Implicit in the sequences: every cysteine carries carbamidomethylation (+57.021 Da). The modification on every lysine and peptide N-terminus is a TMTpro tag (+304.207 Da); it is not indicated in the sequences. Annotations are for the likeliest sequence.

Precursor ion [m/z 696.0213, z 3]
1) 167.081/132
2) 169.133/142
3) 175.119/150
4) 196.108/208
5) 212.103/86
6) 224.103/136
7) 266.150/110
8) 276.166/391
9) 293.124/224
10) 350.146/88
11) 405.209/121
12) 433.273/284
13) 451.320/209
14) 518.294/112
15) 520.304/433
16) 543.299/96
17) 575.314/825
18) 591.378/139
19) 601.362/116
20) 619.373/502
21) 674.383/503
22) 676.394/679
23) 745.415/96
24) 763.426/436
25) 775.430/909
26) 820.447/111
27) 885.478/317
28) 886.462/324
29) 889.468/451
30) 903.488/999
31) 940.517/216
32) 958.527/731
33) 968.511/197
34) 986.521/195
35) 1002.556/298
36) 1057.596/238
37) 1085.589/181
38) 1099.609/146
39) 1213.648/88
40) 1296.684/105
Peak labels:
175.119  y1
276.166  y2
405.209  y3
518.294  y4
575.314  y5
674.383  y6
775.430  y7
903.488  y8
1002.556  y9
1099.609  y10
433.273  b1
520.304  b2
619.373  b3
676.394  b4
763.426  b5
820.447  b6
885.478  y8-H2O
886.462  y8-NH3
601.362  b3-H2O
745.415  b5-H2O
889.468  b7-H3PO4
986.521  b8-H3PO4
1085.589  b9-H3PO4
1213.648  b10-H3PO4
591.378  a3
Peptide: QSVGSGS[+79.9663]PVQTVGLETR (almost certain)
PTMs: phosphorylation on S7
Precursor mass error: -0.4 ppm
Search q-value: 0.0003
From protein: Adenomatous polyposis coli protein (Apc, Q61315)

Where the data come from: The sample analysed here came from Mus musculus. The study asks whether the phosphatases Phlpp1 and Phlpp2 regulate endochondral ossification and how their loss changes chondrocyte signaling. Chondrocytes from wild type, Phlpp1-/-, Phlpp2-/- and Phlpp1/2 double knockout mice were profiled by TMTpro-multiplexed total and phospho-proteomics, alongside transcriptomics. The sample: material: chondrocytes; extract: phosphopeptide enriched (Fe-NTA); fraction: 02. Digestion of the proteins employed trypsin. Note that the instrument was Orbitrap Fusion Lumos.